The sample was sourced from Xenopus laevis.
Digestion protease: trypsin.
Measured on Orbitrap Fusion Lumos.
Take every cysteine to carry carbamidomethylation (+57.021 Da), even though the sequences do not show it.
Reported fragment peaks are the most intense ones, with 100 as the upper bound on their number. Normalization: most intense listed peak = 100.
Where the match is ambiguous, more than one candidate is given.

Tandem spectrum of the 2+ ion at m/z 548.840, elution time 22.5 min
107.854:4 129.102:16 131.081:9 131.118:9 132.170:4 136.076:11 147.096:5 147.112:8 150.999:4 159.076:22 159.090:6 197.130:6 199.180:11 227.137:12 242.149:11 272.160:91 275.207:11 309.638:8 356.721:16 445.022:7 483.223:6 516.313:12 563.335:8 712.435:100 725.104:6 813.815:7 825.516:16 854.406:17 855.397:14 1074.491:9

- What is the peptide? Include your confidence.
  SALLPVLQQK
Match confidence: 99%

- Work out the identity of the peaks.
  - y6, 712.435
- b3, 272.160
- b2, 159.076
- y7, 825.516
- y1-H2O, 129.102
- y6²⁺, 356.721
- y4, 516.313
- internal-LQ, 242.149
- a2, 131.081
- y1, 147.112
- internal-PV, 197.130

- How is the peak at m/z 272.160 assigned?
  What appears at m/z 272.160 is b3, namely the first 3 residues (SAL), charge 1+.

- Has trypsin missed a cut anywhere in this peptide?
  There are none.

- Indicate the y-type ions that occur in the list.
  y1, y4, y6 and y7.